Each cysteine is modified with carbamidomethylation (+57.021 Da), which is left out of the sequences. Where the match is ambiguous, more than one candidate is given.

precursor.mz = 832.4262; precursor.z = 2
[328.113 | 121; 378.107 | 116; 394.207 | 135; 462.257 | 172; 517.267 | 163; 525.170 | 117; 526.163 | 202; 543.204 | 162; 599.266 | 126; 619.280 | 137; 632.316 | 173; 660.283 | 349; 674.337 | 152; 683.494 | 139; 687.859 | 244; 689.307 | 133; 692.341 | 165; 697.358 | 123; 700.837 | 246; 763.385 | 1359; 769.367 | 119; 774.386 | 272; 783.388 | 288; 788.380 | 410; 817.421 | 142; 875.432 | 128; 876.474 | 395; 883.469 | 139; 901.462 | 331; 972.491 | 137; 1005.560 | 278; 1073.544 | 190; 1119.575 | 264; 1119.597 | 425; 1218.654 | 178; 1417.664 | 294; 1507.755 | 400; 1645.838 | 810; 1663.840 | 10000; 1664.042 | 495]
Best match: VGDSSVDKIATEESVK (almost certain)
Mods: none
Calculated monoisotopic mass: 1662.8312 Da
Intensity explained: 77%
Bonds covered: 9 of 15
From protein: Probable mitochondrial import receptor subunit tom70 (tom70, O14217)
Residues: 125-140
Taxon: Schizosaccharomyces pombe
Measured neutral mass: 1662.838 Da
Fragment matches: 462.26 -> y4; 692.34 -> y6 +TE; 763.39 -> y7 +A; 876.47 -> y8 +I; 1119.60 -> y10 +DK; 1218.65 -> y11 +V; 1507.76 -> y14 +DSS; 660.28 -> b7; 788.38 -> b8 +K; 901.46 -> b9 +I; 972.49 -> b10 +A; 1073.54 -> b11 +T; 674.34 -> y6-H2O; 687.86 -> y13-H2O++; 774.39 -> y15-NH3++; 883.47 -> b9-H2O; 700.84 -> b14-H2O++; 1663.84 -> p

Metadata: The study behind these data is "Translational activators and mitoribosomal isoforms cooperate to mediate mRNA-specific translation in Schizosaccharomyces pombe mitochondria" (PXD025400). Species sampled: Schizosaccharomyces pombe 927. Conditions of this sample: material: mitochondria; extract: anti-cMyc immunoprecipitate. Enzyme: trypsin. Acquisition instrument: timsTOF Pro.